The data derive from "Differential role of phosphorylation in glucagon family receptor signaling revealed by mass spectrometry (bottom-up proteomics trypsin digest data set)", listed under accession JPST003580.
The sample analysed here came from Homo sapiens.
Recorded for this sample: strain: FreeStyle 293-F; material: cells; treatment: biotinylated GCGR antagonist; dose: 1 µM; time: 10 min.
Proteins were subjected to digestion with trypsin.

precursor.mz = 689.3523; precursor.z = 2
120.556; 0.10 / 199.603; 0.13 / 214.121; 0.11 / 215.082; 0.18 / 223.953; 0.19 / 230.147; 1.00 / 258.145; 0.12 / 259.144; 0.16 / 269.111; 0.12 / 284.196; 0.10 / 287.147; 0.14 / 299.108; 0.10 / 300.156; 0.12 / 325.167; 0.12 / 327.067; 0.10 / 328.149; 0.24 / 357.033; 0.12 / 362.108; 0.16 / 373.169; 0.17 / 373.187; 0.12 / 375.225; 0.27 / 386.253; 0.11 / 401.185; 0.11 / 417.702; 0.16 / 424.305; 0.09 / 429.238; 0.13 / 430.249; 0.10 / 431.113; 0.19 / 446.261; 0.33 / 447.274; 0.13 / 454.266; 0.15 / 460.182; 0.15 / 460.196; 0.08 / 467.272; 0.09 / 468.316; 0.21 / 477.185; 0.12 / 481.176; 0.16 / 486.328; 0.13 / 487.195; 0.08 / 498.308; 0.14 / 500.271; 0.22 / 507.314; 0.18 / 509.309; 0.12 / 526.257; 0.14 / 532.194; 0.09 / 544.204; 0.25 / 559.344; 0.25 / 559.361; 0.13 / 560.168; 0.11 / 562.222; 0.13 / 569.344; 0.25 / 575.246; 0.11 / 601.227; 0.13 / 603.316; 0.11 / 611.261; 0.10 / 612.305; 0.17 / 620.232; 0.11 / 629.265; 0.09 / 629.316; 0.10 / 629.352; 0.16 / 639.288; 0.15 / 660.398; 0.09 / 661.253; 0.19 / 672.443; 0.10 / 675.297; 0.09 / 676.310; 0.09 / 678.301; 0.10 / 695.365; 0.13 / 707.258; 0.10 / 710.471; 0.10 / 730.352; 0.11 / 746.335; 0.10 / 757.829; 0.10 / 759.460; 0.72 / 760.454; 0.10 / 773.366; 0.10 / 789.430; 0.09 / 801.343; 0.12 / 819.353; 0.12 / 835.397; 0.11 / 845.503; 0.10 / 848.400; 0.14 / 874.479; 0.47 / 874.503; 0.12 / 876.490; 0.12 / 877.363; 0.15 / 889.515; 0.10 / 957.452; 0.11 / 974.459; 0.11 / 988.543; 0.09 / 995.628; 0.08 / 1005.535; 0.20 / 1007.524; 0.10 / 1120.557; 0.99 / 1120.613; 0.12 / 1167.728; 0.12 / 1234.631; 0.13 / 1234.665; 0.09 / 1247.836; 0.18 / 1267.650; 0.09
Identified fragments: y3 +EVK 375.23; y4 +A 446.26; y5 +I 559.34; y7 +SI 759.46; y8 +D 874.48; y9 +M 1005.54; y10 +D 1120.56; b2 +[+57.0215]-SL 258.15; b3 +D 373.17; b7 819.35; y4-17 429.24; b5-18 601.23; b7-18 801.34; a2 230.15; int AEV 300.16
Candidate sequences: {"[+57.0215]-SLDMDSIIAEVK": 0.55}
Neutral mass: 1376.690 Da